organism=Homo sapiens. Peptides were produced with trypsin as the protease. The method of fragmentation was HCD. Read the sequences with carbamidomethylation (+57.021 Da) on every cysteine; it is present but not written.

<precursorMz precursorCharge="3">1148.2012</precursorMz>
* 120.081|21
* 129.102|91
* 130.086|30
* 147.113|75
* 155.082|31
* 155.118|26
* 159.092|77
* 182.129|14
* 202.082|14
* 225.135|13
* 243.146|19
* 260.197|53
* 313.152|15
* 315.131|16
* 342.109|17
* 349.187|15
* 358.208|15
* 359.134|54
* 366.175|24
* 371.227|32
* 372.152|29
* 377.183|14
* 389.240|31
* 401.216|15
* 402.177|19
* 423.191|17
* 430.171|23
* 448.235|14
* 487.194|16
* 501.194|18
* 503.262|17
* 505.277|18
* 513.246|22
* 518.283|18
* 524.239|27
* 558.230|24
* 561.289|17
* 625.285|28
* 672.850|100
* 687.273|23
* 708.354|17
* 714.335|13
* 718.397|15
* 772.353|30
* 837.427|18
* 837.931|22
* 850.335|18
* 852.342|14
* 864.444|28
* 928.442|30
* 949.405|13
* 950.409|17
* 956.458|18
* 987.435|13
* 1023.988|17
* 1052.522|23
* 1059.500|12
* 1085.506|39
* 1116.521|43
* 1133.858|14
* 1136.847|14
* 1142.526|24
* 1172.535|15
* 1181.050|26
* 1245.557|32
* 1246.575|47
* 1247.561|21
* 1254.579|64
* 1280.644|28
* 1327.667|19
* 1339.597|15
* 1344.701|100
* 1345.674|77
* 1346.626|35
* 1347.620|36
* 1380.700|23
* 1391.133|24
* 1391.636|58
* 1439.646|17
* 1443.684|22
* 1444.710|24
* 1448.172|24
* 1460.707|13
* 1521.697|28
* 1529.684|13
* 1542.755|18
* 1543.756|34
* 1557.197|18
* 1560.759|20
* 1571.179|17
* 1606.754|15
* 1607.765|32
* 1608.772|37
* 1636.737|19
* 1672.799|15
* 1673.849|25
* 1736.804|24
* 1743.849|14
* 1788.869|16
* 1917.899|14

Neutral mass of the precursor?
That works out to 3441.582 Da: (m/z − 1.00728) × 3.

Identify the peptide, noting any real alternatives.
[+43.0058]-KASAFNSWFENAEEDLTDPVRCNSLEEIK
How sure: 0.98
Other possibilities: none close

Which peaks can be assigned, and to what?
147.113 y1, 260.197 y2, 389.240 y3, 518.283 y4, 718.397 y6, 1344.701 y11, 672.850 y11++, 1560.759 y13, 1673.849 y14, 837.427 y14++, 1788.869 y15, 1917.899 y16, 1023.988 y17++, 1059.500 y18++, 1116.521 y19++, 1181.050 y20++, 1254.579 y21++, 1347.620 y22++, 1391.133 y23++, 1448.172 y24++, 1521.697 y25++, 1557.197 y26++, 243.146 b2, 401.216 b4, 129.102 y1-H2O, 130.086 y1-NH3, 371.227 y3-H2O, 1327.667 y11-NH3, 1542.755 y13-H2O, 1543.756 y13-NH3, 1172.535 y20-NH3++, 1245.557 y21-H2O++, 1439.646 y24-NH3++, 225.135 b2-H2O, 313.152 b3-NH3, 366.175 b7-H2O++, 1142.526 parent-NH3+++, 202.082 internal-NS, 315.131 internal-ENA, 377.183 internal-ASAF, 714.335 internal-PVRCNS, 120.081 imm(F), 159.092 imm(W), 837.931 y14++ isotope, 1391.636 y23++ isotope

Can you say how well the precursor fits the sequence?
+1.0 ppm, based on a calculated m/z of 1148.2000.